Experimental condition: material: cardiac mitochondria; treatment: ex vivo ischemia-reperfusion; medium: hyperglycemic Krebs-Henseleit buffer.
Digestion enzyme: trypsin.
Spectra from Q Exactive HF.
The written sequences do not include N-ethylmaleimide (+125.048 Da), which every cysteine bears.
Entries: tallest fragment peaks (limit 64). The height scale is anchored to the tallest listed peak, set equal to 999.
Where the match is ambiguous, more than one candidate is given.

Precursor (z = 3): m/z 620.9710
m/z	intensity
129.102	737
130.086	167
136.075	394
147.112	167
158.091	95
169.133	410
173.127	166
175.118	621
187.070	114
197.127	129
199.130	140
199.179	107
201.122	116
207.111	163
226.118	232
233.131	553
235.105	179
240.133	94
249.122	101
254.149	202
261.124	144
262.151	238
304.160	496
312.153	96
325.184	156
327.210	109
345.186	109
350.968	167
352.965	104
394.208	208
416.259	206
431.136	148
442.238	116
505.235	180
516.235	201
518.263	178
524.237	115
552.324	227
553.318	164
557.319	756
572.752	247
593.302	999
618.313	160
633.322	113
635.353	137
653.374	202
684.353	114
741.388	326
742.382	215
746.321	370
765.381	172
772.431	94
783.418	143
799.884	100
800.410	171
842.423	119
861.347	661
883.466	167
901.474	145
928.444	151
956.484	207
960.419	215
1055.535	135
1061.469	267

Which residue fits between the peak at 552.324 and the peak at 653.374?
The spacing comes out at 101.050. That corresponds to threonine (T), residue mass 101.048.

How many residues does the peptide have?
Peptide length = 16 residues.

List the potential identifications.
ARVPQTFTVDCSQAGR - firm, 99%

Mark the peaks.
175.118 -> y1; 518.263 -> y5; 746.321 -> y6; 861.347 -> y7; 960.419 -> y8; 1061.469 -> y9; 327.210 -> b3; 552.324 -> b5; 653.374 -> b6; 901.474 -> b8; 158.091 -> y1-NH3; 635.353 -> b6-H2O; 783.418 -> b7-NH3; 883.466 -> b8-H2O; 442.238 -> b8-H2O^2+; 325.184 -> VPQ internal

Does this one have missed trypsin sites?
n = 1; after R2.

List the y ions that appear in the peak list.
y1, y5, y6, y7, y8 and y9.

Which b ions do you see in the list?
b3, b5, b6 and b8.

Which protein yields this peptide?
Filamin-C (Flnc, D3ZHA0), residues 1460 to 1475.